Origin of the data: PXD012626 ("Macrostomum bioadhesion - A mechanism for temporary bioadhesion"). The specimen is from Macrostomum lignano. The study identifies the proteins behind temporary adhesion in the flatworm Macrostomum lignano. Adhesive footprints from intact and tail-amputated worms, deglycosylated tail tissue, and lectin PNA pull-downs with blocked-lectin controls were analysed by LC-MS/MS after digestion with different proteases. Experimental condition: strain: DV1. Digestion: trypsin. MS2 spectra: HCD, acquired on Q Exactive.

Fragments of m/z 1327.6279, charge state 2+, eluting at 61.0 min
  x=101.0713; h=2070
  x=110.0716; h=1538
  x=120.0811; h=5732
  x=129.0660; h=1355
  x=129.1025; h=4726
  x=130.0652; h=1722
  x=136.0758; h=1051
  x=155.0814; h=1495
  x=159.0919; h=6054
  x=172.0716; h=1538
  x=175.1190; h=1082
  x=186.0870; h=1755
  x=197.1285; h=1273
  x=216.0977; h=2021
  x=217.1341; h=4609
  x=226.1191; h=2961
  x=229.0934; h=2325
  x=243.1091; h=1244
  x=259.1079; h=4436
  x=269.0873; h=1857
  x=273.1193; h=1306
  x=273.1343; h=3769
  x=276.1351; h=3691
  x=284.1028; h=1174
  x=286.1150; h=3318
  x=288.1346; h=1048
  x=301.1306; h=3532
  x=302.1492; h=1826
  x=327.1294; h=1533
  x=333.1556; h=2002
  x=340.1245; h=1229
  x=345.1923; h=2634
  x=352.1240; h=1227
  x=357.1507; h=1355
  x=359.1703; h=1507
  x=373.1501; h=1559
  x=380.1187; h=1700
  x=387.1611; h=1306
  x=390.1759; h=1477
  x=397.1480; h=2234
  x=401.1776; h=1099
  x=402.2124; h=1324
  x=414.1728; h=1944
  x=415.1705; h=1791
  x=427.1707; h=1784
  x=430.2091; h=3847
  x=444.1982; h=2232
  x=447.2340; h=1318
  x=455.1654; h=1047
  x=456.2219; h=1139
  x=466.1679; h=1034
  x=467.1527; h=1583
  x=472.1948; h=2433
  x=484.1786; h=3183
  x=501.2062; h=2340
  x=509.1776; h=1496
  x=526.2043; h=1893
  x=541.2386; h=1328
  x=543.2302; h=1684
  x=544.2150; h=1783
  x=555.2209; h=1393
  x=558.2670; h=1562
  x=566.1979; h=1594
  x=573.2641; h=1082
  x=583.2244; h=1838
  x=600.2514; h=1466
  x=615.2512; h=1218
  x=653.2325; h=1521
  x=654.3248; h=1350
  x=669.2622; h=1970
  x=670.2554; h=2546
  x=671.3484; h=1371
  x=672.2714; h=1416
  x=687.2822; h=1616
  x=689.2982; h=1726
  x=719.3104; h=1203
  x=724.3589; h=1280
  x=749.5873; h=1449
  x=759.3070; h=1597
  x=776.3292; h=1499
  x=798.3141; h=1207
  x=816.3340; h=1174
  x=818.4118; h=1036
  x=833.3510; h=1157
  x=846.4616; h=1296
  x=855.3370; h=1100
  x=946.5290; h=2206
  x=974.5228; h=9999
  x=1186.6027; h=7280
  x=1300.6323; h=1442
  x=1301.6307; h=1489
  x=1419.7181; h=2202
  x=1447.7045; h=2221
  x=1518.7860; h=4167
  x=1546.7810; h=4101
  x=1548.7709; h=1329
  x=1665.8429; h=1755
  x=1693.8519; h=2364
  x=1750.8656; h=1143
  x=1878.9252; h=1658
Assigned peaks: 276.1351 [y2], 390.1759 [y3], 689.2982 [y7], 776.3292 [y8], 129.0660 [b2], 226.1191 [b3], 430.2091 [b5], 558.2670 [b6], 671.3484 [b7], 818.4118 [b8], 974.5228 [b9], 1186.6027 [b11], 1300.6323 [b12], 1447.7045 [b13], 724.3589 [b13^2], 1546.7810 [b14], 1693.8519 [b15], 1750.8656 [b16], 1878.9252 [b17], 373.1501 [y3-17], 544.2150 [y5-17], 615.2512 [y6-17], 672.2714 [y7-17], 759.3070 [y8-17], 541.2386 [b6-17], 654.3248 [b7-17], 101.0713 [a2], 402.2124 [a5], 946.5290 [a9], 1419.7181 [a13], 1518.7860 [a14], 1665.8429 [a15], 186.0870 [int GAG], 216.0977 [int SGA], 243.1091 [int AGN], 273.1193 [int GQS], 286.1150 [int GNN], 302.1492 [int GPF], 327.1294 [int PDN], 333.1556 [int FGQ], 357.1507 [int AGNN], 359.1703 [int GPFG], 415.1705 [int NNW], 472.1948 [int GNNW], 573.2641 [int PDNFV], 120.0811 [immonium F], 159.0919 [immonium W], 1301.6307 [b12 iso1]
Match: AGPFGQLFRPDNFVFGQSGAGNNWA
Certainty: confident
Monoisotopic mass: 2653.2462 Da | Precursor mass error: -1.9 ppm | Share of listed intensity explained: 54% | Cleavages seen: 17 of 24 | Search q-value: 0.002 | Measured neutral mass: 2653.241 Da | Peptide ends: one end was not made by the enzyme | Residues whose order the peaks leave open: A1-G2, F4-G5, P10-D11, G19-N22, W24-A25